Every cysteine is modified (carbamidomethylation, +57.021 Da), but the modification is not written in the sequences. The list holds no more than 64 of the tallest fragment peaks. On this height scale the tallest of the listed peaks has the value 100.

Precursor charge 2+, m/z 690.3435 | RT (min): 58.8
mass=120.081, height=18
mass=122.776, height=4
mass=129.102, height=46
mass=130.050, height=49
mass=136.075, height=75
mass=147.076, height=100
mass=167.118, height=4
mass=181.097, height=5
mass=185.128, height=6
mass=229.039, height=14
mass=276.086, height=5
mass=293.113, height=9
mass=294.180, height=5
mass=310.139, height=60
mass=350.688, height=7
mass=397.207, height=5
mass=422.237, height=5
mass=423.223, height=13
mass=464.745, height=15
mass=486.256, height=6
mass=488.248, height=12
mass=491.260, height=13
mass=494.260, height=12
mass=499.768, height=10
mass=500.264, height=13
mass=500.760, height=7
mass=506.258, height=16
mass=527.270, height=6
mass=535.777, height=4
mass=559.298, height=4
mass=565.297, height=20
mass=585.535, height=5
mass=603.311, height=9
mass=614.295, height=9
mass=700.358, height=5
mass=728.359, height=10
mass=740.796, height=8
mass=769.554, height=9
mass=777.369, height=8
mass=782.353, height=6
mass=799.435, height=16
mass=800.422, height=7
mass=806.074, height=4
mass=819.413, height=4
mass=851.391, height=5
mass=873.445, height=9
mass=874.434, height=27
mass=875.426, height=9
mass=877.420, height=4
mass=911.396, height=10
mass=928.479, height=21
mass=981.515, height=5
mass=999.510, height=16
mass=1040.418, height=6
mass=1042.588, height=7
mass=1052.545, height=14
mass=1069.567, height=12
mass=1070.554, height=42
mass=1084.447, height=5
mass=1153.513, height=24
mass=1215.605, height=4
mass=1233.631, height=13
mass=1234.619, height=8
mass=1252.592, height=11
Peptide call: KEFTPPVQ(deam)AAYQ (confidence 98%)
Calculated monoisotopic mass: 1378.6769 Da
Bond coverage: 8 of 11
From protein: Hemoglobin subunit beta (HBB, P68871)
Residues: 121-132
Organism: Homo sapiens
Precursor neutral mass: 1378.672 Da
Order not fixed by the main ion series: K1-T4
Assigned peaks:
  120.081 imm(F)
  130.050 y1-NH3
  136.075 imm(Y)
  147.076 y1
  293.113 y2-NH3
  294.180 internal-PPV
  310.139 y2
  350.688 b6++
  397.207 internal-PVQ(deam)A
  423.223 internal-PPVQ(deam)
  464.745 b8++
  488.248 b4-H2O
  491.260 b9-H2O++
  494.260 internal-PPVQ(deam)A
  500.264 b9++
  506.258 b4
  527.270 b10-NH3++
  535.777 b10++
  565.297 internal-PPVQ(deam)AA
  603.311 b5
  700.358 b6
  777.369 y7
  799.435 b7
  874.434 y8
  928.479 b8
  981.515 b9-H2O
  999.510 b9
  1052.545 b10-H2O
  1070.554 b10
  1215.605 b11-H2O
  1233.631 b11

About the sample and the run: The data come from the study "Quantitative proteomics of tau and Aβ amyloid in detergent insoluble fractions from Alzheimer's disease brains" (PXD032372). Material from Homo sapiens was analysed. Conditions of this sample: material: frontal cortex; clinical group: Alzheimer's disease. Digestion of the proteins employed Lys-N. The instrument was Orbitrap Eclipse, and the fragmentation method was HCD.